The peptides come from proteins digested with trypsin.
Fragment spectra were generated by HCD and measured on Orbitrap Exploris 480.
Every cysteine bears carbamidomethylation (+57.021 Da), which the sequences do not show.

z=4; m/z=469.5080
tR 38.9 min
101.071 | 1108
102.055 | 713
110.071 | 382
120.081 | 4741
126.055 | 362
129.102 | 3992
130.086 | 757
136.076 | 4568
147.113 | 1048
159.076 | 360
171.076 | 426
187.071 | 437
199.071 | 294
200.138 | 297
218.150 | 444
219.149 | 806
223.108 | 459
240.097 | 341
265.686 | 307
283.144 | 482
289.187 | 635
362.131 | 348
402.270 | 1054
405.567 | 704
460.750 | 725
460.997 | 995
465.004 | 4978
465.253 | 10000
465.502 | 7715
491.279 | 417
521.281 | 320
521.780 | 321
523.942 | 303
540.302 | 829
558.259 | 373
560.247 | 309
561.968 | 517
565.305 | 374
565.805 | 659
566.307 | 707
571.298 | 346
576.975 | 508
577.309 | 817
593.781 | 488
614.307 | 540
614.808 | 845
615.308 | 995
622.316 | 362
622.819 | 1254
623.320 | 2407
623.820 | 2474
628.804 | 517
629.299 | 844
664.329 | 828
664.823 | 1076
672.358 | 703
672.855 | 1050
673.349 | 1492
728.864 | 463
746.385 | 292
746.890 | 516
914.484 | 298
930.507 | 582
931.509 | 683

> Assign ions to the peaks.
a1+ 101.07, immonium E 102.06, immonium F 120.08, y1-H2O+ 129.10, y1-NH3+ 130.09, y1+ 147.11, y2-H2O+ 200.14, y2+ 218.15, b2-NH3+ 240.10, y5++ 265.69, y3+ 289.19, y4+ 402.27, y12+++ 405.57, precursor-H2O++++ 465.00, precursor-NH3++++ 465.25, precursor-NH3++++ isotope 465.50, y14+++ 491.28, y15+++ 540.30, b9-NH3++ 558.26, b16+++ 576.98, b16+++ isotope 577.31, b10-NH3++ 593.78, b11-H2O++ 628.80, b11-NH3++ 629.30, b12-H2O++ 664.33, b13-NH3++ 728.86

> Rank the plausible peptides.
QQFKEDRAEAAAKLAAK
Reliability: confident

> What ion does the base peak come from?
That's precursor-NH3++++ at m/z 465.253, in other words the whole peptide after loss of ammonia.

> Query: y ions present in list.
y1, y2, y3, y4, y5, y12, y14 and y15.